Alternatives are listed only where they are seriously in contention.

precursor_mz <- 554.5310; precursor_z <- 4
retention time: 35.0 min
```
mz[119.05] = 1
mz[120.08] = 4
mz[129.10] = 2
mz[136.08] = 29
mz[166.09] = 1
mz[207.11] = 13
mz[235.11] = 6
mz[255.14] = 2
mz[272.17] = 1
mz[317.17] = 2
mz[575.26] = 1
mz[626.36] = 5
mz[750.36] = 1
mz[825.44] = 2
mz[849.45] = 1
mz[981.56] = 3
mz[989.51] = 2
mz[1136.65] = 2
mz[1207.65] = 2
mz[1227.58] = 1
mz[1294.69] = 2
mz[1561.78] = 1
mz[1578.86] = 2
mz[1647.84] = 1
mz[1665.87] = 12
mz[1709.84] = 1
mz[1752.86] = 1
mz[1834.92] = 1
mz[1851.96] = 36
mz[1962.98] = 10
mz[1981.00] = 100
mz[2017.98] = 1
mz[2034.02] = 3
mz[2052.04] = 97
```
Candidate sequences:
- YAEWSQRSPERQAPSGIPR (firm, 99%)
PTMs: none
Formula: C96H147N31O30
Calculated mass: 2214.0930 Da
Intensity explained: 92%
Bond coverage: 10 of 18
Neutral mass: 2214.095 Da
Labelled peaks:
```
mz[119.05] = 1 [unknown]
mz[120.08] = 4 [unknown]
mz[129.10] = 2 [unknown]
mz[136.08] = 29 [immonium Y]
mz[166.09] = 1 [unknown]
mz[207.11] = 13 [a2]
mz[235.11] = 6 [b2]
mz[255.14] = 2 [y2-NH3]
mz[272.17] = 1 [y2]
mz[317.17] = 2 [unknown]
mz[575.26] = 1 [unknown]
mz[626.36] = 5 [y6]
mz[750.36] = 1 [unknown]
mz[825.44] = 2 [unknown]
mz[849.45] = 1 [unknown]
mz[981.56] = 3 [y9]
mz[989.51] = 2 [unknown]
mz[1136.65] = 2 [unknown]
mz[1207.65] = 2 [y11]
mz[1227.58] = 1 [unknown]
mz[1294.69] = 2 [y12]
mz[1561.78] = 1 [unknown]
mz[1578.86] = 2 [y14]
mz[1647.84] = 1 [unknown]
mz[1665.87] = 12 [y15]
mz[1709.84] = 1 [unknown]
mz[1752.86] = 1 [unknown]
mz[1834.92] = 1 [y16-NH3]
mz[1851.96] = 36 [y16]
mz[1962.98] = 10 [y17-H2O]
mz[1981.00] = 100 [y17]
mz[2017.98] = 1 [unknown]
mz[2034.02] = 3 [y18-H2O]
mz[2052.04] = 97 [y18]
```

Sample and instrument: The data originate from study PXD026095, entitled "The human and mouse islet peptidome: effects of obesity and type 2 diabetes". The study covers Homo sapiens and Mus musculus. The spectra come from peptides that were not subjected to protease digestion. Mass spectrometer used: Q Exactive.